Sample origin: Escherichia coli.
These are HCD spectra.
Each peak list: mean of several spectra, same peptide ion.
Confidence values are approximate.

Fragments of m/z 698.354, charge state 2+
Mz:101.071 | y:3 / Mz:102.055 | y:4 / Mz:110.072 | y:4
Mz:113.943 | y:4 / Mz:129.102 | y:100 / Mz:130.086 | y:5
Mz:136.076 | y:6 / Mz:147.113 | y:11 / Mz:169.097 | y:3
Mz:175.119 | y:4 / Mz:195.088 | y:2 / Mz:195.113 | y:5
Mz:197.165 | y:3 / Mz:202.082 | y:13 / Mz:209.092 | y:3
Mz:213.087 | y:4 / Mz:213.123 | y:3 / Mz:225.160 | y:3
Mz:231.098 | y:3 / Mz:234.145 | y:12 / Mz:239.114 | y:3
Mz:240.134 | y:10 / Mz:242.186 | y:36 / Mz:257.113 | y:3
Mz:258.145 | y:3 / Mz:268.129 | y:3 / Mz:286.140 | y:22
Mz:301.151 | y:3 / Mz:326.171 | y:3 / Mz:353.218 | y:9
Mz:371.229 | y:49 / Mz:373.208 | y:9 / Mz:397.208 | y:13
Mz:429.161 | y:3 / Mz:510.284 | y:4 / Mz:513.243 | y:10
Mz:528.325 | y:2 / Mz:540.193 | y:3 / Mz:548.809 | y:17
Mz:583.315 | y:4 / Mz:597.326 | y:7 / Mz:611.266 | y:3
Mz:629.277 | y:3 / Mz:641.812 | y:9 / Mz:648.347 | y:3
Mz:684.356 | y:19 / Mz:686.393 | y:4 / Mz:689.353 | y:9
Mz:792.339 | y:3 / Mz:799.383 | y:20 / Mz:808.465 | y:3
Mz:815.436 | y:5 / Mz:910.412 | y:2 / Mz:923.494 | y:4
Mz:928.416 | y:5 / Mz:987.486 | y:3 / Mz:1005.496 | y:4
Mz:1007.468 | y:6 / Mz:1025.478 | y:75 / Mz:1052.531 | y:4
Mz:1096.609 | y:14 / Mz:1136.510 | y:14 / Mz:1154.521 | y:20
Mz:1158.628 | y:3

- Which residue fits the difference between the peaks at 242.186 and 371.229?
  The distance between the peaks is 129.043, which fits the residue mass of glutamate (E), 129.043.

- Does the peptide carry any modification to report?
  Yes, the peptide is modified: deamidation on N6.

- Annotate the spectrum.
  147.113: y_1 +K
234.145: y_2 +S
397.208: y_3 +Y
684.356: y_6 +SSI
1025.478: y_9 +PEN[Deamidated]
513.243: y_9^2
1154.521: y_10 +E
641.812: y_11^2 +K
242.186: b_2 +LK
371.229: b_3 +E
597.326: b_5 +PE
799.383: b_7 +N[Deamidated]S
129.102: y_1-H2O
130.086: y_1-NH3
910.412: y_8-H2O
1007.468: y_9-H2O
1136.510: y_10-H2O
225.160: b_2-NH3
353.218: b_3-H2O
689.353: p-H2O^2
240.134: KE-H2O internal
258.145: KE internal
429.161: PEN[Deamidated]S internal
629.277: PEN[Deamidated]SSI internal
102.055: E immonium
136.076: Y immonium

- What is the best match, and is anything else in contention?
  {"LKEPEN[Deamidated]SSIYSK": 0.99}

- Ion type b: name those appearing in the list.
  b2, b3, b5 and b7.

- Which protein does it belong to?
  Serine/threonine kinase YeaG (yeaG, P0ACY3), residues 373 to 384.

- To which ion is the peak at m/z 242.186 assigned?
  m/z 242.186, ion b_2, the first 2 residues (LK), charge 1+.